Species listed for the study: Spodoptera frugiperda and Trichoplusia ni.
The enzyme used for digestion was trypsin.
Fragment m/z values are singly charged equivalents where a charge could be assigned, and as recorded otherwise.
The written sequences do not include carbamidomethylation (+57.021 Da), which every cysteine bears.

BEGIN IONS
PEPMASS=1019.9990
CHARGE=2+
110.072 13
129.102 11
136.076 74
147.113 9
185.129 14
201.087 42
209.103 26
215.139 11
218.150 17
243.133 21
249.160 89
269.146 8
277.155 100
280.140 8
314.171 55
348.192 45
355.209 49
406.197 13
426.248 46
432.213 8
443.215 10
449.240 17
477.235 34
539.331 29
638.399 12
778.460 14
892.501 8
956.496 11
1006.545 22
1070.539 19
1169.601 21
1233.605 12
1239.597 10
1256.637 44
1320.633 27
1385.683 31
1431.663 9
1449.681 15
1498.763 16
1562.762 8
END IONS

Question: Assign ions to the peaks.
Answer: 110.072 [H immonium], 129.102 [y1-H2O], 136.076 [Y immonium], 147.113 [y1], 185.129 [int. LA], 201.087 [int. AE], 209.103 [int. AH], 215.139 [int. EL-CO], 218.150 [y2], 243.133 [int. EL], 249.160 [a2], 277.155 [b2], 280.140 [int. AHA], 314.171 [int. LAE], 348.192 [b3], 355.209 [y3], 426.248 [y4], 443.215 [int. AELE], 449.240 [a4], 477.235 [b4], 539.331 [y5], 638.399 [y6], 778.460 [y8-CH4SO], 892.501 [y9-CH4SO], 956.496 [y9], 1006.545 [y10-CH4SO], 1070.539 [y10], 1169.601 [y11-CH4SO], 1233.605 [y11], 1256.637 [y12-CH4SO], 1320.633 [y12], 1385.683 [y13-CH4SO], 1431.663 [y13-H2O], 1449.681 [y13], 1498.763 [y14-CH4SO], 1562.762 [y14]

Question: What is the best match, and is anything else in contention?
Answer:
* YLAELESYNNGM[+15.9949]VLAHAK (prob. 0.99)